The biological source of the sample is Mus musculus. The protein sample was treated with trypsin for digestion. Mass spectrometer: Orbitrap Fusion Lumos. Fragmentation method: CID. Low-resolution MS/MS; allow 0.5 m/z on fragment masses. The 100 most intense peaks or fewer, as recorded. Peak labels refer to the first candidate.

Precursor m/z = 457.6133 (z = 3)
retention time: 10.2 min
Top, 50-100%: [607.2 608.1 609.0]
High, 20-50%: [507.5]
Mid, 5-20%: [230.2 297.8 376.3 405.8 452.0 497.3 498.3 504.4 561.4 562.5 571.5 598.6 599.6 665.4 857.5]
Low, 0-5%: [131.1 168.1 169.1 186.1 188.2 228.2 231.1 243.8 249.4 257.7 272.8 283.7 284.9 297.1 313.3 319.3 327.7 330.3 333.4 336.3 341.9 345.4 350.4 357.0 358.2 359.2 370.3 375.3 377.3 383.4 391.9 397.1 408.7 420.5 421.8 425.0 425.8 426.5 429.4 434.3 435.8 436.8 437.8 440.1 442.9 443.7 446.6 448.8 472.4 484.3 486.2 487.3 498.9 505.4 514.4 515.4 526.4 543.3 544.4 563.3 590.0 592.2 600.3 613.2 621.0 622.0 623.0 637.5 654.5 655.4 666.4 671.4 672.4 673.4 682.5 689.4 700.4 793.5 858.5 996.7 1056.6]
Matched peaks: [(376.3, "y1 +K(tmt)"), (504.4, "y2 +Q"), (561.4, "y3 +G"), (689.4, "y4 +Q"), (857.5, "y6 +PA"), (429.4, "y6²⁺"), (507.5, "y7²⁺ +R"), (358.2, "b1 +(tmt)-Q"), (514.4, "b2 +R"), (257.7, "b2²⁺"), (341.9, "b4²⁺ +PA"), (405.8, "b5²⁺ +Q"), (434.3, "b6²⁺ +G"), (487.3, "y2-NH3"), (672.4, "y4-NH3"), (497.3, "b2-NH3"), (665.4, "b4-NH3"), (452.0, "parent-H2O³⁺"), (359.2, "b1+i"), (377.3, "y1+i"), (505.4, "y2+i"), (515.4, "b2+i"), (562.5, "y3+i"), (666.4, "b4-NH3+i"), (673.4, "y4-NH3+i"), (858.5, "y6+i")]
Possible sequences:
1. (tmt)-QRPAQGQK(tmt) (confident, 99%)
Precursor mass error: -1.1 ppm
Share of listed intensity explained: 28%
Bonds covered: 6 of 7
Taxon: Mus musculus
Stretches of unproven order: P3-A4